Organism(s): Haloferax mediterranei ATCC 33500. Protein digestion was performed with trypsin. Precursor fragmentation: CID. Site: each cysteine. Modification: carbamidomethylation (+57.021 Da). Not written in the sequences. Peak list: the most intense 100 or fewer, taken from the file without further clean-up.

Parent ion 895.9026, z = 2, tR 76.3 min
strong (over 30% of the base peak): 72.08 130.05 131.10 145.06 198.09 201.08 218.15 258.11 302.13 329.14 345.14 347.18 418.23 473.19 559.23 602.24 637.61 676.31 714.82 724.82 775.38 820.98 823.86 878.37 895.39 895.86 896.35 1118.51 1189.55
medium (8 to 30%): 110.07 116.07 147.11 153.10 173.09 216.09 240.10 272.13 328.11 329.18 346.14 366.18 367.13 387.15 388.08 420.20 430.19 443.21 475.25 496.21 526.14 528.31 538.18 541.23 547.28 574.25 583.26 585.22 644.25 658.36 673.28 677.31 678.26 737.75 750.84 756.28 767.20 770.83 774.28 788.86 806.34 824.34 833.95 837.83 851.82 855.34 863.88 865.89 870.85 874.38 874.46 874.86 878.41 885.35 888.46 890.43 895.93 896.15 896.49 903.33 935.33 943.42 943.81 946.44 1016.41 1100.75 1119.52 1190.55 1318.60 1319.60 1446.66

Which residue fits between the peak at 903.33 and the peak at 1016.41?
The two peaks differ by 113.08; this matches leucine or isoleucine (L/I), residue mass 113.08.

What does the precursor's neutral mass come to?
Taking the proton mass 1.00728 off the m/z and then multiplying by 2 gives 1789.791 Da.

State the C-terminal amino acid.
K (lysine).

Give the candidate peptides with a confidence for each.
(carb)-TAEQEADDIVEEAEAK
Certainty: high, 90%

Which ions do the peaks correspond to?
198.09 b2-18, 676.31 y6, 602.24 b5, 329.14 int AEQ, 345.14 b3, 418.23 y4, 775.38 y7, 145.06 b1, 347.18 y3, 1189.55 y11, 473.19 b4, 823.86 y15^2, 1118.51 y10, 714.82 y13-18^2, 218.15 y2, 72.08 imm V, 547.28 y5, 673.28 b6, 1190.55 y11+i, 346.14 b3+i, 329.18 y3-18, 1016.41 b9, 585.22 b5-17, 903.33 b8, 147.11 y1, 1319.60 y12+i, 1446.66 y13, 443.21 int DDIV, 1318.60 y12, 677.31 y6+i, 888.46 y8, 574.25 a5, 1119.52 y10+i

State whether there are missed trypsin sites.
None present.